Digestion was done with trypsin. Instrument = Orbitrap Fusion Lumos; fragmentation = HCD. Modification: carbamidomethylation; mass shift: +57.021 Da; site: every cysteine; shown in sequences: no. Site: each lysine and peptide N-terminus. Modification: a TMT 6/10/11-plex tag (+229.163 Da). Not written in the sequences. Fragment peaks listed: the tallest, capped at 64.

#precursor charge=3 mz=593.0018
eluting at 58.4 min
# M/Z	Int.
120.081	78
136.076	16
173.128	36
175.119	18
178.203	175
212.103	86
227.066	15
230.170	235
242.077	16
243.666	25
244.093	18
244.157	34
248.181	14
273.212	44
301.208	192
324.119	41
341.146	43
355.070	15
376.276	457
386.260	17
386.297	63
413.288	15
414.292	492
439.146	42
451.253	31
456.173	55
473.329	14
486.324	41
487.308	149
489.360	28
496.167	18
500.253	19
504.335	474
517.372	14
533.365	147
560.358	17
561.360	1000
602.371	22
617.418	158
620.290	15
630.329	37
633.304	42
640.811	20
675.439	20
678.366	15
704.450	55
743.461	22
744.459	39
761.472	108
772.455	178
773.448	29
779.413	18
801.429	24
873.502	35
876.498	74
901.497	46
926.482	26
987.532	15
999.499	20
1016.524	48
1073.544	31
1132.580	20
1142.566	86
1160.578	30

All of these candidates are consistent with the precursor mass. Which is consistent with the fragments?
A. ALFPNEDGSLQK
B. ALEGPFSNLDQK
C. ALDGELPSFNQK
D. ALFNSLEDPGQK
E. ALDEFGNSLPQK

Option A: ALFPNEDGSLQK.

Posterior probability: 99%
Interpreted peaks:
- b3, 561.360
- b2, 414.292
- y2, 504.335
- y1, 376.276
- intact tag, 230.170
- b1, 301.208
- b5, 772.455
- y3, 617.418
- y2-NH3, 487.308
- a3, 533.365
- y5, 761.472
- b9-H2O, 1142.566
- internal-PN, 212.103
- immonium F, 120.081
- y6, 876.498
- a2, 386.297
- y4, 704.450
- internal-PNED, 456.173
- b7, 1016.524
- b6, 901.497
- a1, 273.212
- internal-PNE, 341.146
- y2-H2O, 486.324
- a5, 744.459
- a6, 873.502
- y2-NH3 2+, 244.157
- b8, 1073.544
- b9, 1160.578
- y5-H2O, 743.461
- b7-NH3, 999.499
- a9, 1132.580
- internal-NE, 244.093
- y7-H2O, 987.532